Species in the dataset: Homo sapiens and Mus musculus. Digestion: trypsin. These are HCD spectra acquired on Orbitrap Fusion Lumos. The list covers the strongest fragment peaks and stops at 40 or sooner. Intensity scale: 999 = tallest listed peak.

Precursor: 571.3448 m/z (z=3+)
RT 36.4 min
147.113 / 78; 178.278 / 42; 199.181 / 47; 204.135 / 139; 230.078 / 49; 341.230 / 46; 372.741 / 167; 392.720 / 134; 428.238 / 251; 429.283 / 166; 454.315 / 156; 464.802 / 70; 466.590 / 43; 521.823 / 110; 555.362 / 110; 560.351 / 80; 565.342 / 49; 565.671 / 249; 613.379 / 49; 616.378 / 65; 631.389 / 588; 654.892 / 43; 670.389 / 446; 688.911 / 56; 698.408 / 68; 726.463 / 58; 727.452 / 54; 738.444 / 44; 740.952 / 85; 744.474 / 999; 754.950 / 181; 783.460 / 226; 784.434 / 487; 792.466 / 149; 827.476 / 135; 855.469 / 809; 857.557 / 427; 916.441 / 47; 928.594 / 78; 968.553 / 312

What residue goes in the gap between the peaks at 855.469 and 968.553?
The observed gap, 113.084, agrees with the residue mass of leucine or isoleucine (L/I), 113.084.

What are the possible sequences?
{"RIALTDNALIARSLGK": "99%"}

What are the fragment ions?
147.113: y_1; 204.135: y_2; 230.078: int(DN); 341.230: b_3; 372.741: y_7++; 392.720: b_7++; 428.238: b_8++; 429.283: y_8++; 454.315: b_4; 464.802: y_9++; 521.823: y_10++; 555.362: b_5; 560.351: y_5; 565.342: precursor-H2O+++; 565.671: precursor-NH3+++; 613.379: y_6-H2O; 631.389: y_6; 654.892: b_12++; 670.389: b_6; 698.408: b_13++; 726.463: y_7-H2O; 727.452: y_7-NH3; 744.474: y_7; 754.950: b_14++; 783.460: b_15++; 784.434: b_7; 827.476: a_8; 855.469: b_8; 857.557: y_8; 928.594: y_9; 968.553: b_9

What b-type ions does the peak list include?
b3, b4, b5, b6, b7, b8, b9, b12, b13, b14 and b15.